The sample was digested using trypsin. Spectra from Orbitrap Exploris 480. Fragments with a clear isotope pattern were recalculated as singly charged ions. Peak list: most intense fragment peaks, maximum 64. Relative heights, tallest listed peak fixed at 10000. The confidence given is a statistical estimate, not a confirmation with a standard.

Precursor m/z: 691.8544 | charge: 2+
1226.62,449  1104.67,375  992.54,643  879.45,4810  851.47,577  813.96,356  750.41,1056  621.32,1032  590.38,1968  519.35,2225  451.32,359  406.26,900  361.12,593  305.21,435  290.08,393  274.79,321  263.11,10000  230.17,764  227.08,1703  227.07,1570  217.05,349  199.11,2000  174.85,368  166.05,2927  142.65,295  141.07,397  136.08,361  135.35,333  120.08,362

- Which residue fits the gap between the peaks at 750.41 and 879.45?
  Gap 129.04: glutamate (E), residue mass 129.04.

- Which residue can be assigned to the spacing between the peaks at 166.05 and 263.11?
  gap=97.06; residue=proline (P); residue mass=97.05

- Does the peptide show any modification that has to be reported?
  Yep: a TMTpro tag on the N-terminus, carbamidomethylation on C4 and oxidation on M9.

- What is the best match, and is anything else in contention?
  (+304.21)-TIAC(+57.02)EIQPM(+15.99) (confidence 95%) or (+304.21)-TIAC(+57.02)EIQP(+15.99)M (confidence 5%)
The fragments leave the site open.

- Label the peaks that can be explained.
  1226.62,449[unknown]  1104.67,375[unknown]  992.54,643[b6]  879.45,4810[b5]  851.47,577[unknown]  813.96,356[unknown]  750.41,1056[b4]  621.32,1032[unknown]  590.38,1968[b3]  519.35,2225[b2]  451.32,359[unknown]  406.26,900[b1]  361.12,593[internal AC(+57.02)E]  305.21,435[tag ion]  290.08,393[internal C(+57.02)E]  274.79,321[unknown]  263.11,10000[y2]  230.17,764[unknown]  227.08,1703[unknown]  227.07,1570[unknown]  217.05,349[unknown]  199.11,2000[y2-64]  174.85,368[unknown]  166.05,2927[y1]  142.65,295[unknown]  141.07,397[unknown]  136.08,361[unknown]  135.35,333[unknown]  120.08,362[unknown]

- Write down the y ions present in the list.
  y1 and y2.